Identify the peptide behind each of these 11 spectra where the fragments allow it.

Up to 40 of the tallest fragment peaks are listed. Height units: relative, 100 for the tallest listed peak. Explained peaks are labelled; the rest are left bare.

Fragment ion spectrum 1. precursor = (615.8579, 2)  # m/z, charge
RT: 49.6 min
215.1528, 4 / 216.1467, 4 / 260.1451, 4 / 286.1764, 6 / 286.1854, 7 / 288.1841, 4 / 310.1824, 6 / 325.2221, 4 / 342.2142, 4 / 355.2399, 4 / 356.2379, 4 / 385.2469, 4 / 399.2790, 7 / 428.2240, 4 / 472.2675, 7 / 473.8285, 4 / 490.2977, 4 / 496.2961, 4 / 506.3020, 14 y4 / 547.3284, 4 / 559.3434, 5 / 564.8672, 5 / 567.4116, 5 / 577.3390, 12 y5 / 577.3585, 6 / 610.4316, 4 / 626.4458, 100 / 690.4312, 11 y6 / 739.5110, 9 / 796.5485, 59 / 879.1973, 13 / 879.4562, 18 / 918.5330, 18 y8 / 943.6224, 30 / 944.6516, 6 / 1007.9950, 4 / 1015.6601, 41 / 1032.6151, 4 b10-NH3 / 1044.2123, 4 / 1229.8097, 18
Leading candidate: AQLDILAPVKY - moderate

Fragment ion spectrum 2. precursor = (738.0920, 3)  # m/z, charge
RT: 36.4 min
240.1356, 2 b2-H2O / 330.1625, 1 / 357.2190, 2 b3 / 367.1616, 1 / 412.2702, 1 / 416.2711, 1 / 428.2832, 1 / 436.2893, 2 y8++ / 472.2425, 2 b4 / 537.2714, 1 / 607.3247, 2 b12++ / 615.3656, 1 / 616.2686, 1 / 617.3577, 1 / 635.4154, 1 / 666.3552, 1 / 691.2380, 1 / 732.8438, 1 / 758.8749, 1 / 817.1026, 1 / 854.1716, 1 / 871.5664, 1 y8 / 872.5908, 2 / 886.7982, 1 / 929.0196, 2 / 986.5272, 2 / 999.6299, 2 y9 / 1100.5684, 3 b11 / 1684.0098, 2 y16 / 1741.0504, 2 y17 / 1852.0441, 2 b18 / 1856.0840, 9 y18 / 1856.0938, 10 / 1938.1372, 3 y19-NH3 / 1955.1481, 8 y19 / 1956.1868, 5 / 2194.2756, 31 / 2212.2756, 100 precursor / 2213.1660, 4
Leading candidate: EKVN[+0.9840]GTTVNVGIQPSKVVITK - strong
Modifications: deamidation on N4
Cleavages seen: 8 of 20

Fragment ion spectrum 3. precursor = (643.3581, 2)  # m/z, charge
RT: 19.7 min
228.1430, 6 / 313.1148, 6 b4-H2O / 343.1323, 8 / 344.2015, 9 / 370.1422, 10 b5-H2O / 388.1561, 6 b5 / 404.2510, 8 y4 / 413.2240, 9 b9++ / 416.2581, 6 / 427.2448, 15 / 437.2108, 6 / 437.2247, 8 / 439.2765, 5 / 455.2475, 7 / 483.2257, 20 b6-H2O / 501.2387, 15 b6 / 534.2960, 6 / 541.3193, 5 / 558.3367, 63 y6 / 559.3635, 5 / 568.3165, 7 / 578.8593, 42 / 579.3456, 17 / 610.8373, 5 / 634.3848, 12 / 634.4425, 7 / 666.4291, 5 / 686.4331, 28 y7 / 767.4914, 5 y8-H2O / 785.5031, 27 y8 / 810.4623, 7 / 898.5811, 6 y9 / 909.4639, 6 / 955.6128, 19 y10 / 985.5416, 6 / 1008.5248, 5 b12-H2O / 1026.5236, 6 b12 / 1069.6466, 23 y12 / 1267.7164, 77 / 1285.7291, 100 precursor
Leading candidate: ESGGGLVKPGGSLK - very strong
Modifications: none
Cleavages seen: 9 of 13
Cleavage: one end was not made by the enzyme

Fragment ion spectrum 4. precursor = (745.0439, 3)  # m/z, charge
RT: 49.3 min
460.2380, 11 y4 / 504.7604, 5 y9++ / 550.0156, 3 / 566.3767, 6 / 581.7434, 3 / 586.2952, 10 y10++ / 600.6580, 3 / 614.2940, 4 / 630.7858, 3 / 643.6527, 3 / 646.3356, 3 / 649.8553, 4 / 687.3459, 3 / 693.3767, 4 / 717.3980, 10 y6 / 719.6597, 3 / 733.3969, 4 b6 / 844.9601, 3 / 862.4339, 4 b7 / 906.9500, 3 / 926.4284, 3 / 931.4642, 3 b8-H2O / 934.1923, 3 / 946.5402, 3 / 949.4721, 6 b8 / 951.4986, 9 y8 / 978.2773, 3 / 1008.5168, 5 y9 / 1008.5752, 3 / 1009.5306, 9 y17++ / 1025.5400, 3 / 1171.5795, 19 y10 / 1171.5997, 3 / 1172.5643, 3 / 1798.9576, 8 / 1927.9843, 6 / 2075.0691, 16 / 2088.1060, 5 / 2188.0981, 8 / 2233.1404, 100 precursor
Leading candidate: [+57.0215]-SAFEKLESIYGSFEKPSEK - moderate

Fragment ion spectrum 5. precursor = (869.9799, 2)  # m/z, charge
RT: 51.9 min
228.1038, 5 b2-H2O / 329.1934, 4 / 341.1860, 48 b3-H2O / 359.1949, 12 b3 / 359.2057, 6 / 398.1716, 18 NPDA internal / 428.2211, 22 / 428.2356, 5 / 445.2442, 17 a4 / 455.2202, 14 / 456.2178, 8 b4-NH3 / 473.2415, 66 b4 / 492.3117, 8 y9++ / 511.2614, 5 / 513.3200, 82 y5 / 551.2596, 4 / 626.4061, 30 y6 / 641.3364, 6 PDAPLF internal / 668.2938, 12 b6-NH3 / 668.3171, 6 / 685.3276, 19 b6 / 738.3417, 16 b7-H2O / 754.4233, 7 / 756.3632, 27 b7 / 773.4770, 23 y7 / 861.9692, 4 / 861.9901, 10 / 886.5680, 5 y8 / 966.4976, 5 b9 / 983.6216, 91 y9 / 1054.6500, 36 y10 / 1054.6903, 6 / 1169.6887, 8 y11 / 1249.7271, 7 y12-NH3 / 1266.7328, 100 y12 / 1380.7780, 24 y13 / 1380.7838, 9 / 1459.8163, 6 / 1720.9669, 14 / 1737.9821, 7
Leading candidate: [+57.0215]-STLNPDAPLFIPAAVR - moderate

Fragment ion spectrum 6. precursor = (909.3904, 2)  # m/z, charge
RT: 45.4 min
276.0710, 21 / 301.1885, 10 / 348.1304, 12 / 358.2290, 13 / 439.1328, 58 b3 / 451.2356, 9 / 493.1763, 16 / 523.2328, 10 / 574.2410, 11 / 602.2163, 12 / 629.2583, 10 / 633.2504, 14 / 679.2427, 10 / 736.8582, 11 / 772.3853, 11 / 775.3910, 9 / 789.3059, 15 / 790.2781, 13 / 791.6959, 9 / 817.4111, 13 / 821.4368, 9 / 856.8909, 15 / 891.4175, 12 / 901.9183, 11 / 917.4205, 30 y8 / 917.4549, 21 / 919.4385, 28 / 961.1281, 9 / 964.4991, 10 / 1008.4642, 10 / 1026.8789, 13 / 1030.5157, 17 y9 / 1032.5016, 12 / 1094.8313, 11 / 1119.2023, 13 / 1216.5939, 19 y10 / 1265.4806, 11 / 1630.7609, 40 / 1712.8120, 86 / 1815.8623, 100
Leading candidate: DC[+57.0215]YYWLN[+0.9840]GNC[+57.0215]LNPK - weak; alternatively DC[+57.0215]YYWLNGN[+0.9840]C[+57.0215]LNPK - very weak

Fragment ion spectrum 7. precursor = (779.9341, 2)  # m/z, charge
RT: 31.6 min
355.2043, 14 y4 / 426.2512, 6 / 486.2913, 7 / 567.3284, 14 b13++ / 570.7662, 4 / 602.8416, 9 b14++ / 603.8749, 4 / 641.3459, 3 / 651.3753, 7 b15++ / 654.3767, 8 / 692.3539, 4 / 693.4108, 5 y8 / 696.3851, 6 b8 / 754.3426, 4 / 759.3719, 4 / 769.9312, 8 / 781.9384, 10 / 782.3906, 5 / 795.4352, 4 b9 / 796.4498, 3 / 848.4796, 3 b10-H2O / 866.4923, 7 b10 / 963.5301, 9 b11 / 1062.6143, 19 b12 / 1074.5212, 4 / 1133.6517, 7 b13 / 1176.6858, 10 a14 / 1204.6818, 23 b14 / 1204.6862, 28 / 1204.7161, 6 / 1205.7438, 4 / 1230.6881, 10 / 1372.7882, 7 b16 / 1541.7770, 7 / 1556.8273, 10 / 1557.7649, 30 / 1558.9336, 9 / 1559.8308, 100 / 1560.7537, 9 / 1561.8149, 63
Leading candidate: LAKGPGGDVAPVAAPAPA - strong
Modifications: none
Cleavages seen: 9 of 17
Cleavage: one end was not made by the enzyme

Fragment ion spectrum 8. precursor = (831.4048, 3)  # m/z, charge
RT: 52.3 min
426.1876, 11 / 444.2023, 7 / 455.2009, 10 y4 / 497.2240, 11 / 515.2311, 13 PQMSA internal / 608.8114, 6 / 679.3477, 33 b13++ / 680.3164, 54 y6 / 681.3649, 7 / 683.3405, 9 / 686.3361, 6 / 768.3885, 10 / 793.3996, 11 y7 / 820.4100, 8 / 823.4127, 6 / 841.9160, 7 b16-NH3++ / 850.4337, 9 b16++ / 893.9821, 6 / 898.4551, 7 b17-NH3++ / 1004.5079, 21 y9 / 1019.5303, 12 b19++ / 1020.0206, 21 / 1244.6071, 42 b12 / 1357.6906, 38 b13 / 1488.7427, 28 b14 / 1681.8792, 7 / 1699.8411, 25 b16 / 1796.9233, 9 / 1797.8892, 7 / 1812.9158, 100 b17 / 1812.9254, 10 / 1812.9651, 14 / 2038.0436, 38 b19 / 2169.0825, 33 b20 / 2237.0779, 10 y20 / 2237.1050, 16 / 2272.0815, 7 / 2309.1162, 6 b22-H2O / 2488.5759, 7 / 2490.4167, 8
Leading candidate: IAATMENAQKGEIMPNIPQMSAF - strong
Modifications: none
Cleavages seen: 8 of 22
Cleavage: one end was not made by the enzyme

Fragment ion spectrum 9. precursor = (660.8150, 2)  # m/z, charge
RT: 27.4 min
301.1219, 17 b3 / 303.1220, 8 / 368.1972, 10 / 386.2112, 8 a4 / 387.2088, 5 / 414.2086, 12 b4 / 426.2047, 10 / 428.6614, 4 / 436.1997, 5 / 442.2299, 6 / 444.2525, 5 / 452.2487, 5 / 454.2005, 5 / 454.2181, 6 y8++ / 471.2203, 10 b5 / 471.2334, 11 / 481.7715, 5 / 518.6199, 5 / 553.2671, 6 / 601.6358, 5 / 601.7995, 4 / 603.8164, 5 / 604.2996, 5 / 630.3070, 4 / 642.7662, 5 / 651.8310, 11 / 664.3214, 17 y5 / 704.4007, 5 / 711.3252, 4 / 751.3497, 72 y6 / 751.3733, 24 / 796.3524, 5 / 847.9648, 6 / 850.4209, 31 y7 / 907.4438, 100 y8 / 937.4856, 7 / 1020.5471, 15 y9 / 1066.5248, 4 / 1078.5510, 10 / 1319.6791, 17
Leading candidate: [+57.0215]-ADGLGVSSC[+57.0215]IER - very weak; alternatively AD[+57.0215]GLGVSSC[+57.0215]IER - very weak

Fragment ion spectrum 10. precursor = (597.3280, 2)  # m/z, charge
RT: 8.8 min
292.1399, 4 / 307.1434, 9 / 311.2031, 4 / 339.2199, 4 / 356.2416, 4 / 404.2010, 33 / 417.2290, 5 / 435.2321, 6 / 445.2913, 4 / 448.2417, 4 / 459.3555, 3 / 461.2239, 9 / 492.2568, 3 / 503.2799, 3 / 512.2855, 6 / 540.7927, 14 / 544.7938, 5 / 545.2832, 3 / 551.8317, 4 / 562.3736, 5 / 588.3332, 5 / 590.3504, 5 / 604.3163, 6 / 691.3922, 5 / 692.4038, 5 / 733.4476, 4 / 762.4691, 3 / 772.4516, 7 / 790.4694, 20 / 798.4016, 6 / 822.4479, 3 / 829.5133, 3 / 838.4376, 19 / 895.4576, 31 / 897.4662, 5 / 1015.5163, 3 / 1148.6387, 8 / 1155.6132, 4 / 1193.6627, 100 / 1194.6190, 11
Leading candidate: unidentified

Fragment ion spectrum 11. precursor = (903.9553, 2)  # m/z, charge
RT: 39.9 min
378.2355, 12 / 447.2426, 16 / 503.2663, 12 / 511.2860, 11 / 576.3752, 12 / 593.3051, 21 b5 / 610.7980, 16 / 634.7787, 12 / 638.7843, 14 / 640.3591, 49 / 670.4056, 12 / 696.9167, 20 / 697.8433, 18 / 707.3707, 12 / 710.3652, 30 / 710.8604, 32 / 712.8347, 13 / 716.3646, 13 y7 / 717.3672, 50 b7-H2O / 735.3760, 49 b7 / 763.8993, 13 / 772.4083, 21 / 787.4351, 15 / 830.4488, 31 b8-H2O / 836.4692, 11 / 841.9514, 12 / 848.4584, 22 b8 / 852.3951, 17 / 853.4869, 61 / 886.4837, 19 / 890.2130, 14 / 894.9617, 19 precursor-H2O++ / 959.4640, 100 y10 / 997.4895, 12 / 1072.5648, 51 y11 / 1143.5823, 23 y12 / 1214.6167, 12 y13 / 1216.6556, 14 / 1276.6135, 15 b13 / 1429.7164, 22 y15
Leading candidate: TYLSQAALGDANADAIGR - strong
Modifications: none
Cleavages seen: 7 of 17
Cleavage: one end was not made by the enzyme

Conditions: Sample: Arabidopsis thaliana. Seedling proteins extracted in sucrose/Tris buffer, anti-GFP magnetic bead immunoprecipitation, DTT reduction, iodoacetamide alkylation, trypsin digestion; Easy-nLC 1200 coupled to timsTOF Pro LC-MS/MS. Conditions of this sample: material: seedlings; time: 10 days; extract: anti-GFP immunoprecipitation. Protein digestion was performed with trypsin. Setup: timsTOF Pro, CID.